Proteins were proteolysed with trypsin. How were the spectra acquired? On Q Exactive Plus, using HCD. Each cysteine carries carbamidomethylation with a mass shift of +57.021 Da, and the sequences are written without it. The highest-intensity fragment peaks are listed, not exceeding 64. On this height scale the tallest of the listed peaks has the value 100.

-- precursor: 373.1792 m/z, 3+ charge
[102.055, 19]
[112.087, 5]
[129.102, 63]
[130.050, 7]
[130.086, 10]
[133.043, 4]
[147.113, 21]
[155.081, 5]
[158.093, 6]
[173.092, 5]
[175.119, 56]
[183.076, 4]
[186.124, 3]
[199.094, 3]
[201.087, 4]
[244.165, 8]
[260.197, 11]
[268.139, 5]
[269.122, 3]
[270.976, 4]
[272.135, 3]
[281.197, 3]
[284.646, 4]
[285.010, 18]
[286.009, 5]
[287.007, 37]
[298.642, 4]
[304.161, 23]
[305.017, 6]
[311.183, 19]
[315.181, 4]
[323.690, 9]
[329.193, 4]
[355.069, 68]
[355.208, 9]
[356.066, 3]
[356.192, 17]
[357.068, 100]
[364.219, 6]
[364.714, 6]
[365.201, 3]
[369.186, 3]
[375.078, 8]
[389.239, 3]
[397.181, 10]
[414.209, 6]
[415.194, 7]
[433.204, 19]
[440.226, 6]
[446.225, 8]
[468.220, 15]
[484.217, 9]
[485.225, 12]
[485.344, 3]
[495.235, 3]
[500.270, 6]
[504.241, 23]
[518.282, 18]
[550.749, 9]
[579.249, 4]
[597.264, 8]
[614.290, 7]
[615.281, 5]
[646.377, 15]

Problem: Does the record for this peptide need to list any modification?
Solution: No, none to report.

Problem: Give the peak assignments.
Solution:
175.119,y1 +R
304.161,y2 +E
433.204,y3 +E
504.241,y4 +A
495.235,y8^2
414.209,b3 +QRE
614.290,b5 +AE
158.093,y1-17
415.194,y3-18
268.139,b2-17
397.181,b3-17
199.094,b3-17^2
468.220,b4-17
597.264,b5-17
298.642,b5-18^2
102.055,immonium E
112.087,immonium R-17

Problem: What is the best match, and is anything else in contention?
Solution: QREAEAEER (near certain)

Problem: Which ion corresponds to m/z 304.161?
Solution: At m/z 304.161: y2, corresponding to the last 2 residues (ER), charge 1+.

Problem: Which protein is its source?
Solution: Eukaryotic translation initiation factor 3 subunit A (Mp_4g02610, A0AAF6B5K3), residues 845 to 853; the same sequence is also encoded elsewhere (other genes: 1).

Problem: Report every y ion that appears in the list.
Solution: y1, y2, y3, y4 and y8.